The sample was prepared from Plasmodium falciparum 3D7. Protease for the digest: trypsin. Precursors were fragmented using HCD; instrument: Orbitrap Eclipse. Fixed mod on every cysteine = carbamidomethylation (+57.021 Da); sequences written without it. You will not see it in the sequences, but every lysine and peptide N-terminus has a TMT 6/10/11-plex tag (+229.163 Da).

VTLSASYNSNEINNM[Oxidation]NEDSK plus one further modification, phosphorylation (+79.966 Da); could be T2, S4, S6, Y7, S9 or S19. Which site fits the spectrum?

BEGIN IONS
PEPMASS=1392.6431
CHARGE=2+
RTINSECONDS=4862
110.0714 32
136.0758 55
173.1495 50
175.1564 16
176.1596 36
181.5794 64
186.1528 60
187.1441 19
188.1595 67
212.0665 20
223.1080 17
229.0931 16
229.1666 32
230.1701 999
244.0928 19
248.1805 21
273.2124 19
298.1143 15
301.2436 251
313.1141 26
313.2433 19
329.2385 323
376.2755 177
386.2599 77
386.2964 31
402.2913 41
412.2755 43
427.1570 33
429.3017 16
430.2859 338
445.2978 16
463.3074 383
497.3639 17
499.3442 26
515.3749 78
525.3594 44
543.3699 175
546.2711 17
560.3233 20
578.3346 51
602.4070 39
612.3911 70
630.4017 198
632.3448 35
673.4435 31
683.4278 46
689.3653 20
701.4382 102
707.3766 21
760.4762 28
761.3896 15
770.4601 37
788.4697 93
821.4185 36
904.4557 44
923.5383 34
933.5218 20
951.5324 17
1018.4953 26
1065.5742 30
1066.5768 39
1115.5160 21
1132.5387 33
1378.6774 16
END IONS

Result: site S9, VTLSASYNS[Phospho]NEINNM[Oxidation]NEDSK. Supporting ion data: b7 at 951.5324 and b8 at 1065.5742. Fit: S9, not Y7. Take b6 at 788.4697, b7 at 951.5324 and b8 at 1065.5742: this evidence fits S9 and not S6. Take b4 at 630.4017, b5 at 701.4382 and b6 at 788.4697: this evidence fits S9 and not S4.

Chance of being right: 0.99
Peaks accounted for:
cleaved tag 230.1701
y2 463.3074
b2 430.2859
b1 329.2385
a1 301.2436
b4 630.4017
y1 376.2755
b3 543.3699
b5 701.4382
b6 788.4697
a3 515.3749
b4-H2O 612.3911
imm Y 136.0758
y3 578.3346
b5-H2O 683.4278
y6-CH4SO 904.4557
b3-H2O 525.3594
b2-H2O 412.2755
a2 402.2913
a4 602.4070
b8 isotope 1066.5768
b6-H2O 770.4601
y5 821.4185
a7 923.5383
y8-CH4SO 1132.5387
a5 673.4435
b8 1065.5742
a6 760.4762
y7-CH4SO 1018.4953
y4 707.3766
b7-H2O 933.5218
y3-H2O 560.3233
y4-H2O 689.3653
internal NE 244.0928
b7 951.5324
y2-H2O 445.2978
internal NN 229.0931